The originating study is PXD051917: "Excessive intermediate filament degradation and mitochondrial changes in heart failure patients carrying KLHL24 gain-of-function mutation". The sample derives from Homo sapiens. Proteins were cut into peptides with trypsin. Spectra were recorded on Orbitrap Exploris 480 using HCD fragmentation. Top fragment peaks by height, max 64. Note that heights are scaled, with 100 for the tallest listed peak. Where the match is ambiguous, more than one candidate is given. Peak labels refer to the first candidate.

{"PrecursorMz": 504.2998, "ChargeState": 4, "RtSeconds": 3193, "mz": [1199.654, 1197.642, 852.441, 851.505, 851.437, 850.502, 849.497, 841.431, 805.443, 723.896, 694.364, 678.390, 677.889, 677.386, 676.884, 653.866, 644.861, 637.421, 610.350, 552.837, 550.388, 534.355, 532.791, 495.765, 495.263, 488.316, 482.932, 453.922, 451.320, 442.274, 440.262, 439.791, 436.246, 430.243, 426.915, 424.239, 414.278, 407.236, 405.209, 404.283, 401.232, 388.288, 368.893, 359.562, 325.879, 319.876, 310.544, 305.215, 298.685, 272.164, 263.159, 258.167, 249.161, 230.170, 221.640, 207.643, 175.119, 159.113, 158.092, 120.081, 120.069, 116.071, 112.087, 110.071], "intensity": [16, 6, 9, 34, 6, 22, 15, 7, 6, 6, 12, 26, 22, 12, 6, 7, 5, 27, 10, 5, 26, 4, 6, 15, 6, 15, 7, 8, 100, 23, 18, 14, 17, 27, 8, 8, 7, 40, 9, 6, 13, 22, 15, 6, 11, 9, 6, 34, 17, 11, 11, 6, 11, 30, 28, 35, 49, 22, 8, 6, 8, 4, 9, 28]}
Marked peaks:
* 451.320 = y1
* 407.236 = b5+++
* 305.215 = cleaved tag
* 221.640 = b1++
* 110.071 = imm H
* 637.421 = y3
* 550.388 = y2
* 442.274 = b1
* 436.246 = b6+++
* 368.893 = b4+++
* 488.316 = b3++
* 263.159 = b2-H2O++
* 325.879 = b3+++
* 272.164 = b2++
* 610.350 = b5++
* 653.866 = b6++
* 414.278 = a1
* 723.896 = b8-H2O++
* 644.861 = b6-H2O++
* 552.837 = b4++
Leading candidate: [TMTpro]-HTK[TMTpro]EDSASVK[TMTpro] (confidence 99%)
PTMs: a TMTpro tag on the N-terminus, a TMTpro tag on K3 and a TMTpro tag on K10; Formula: C69[13C]21H151N17[15N]6O27; Monoisotopic mass: 2013.1676 Da; Mass error: +1.2 ppm; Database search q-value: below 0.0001; Protein: Synergin gamma (SYNRG, Q9UMZ2); Position in protein: 802-811; Species: Homo sapiens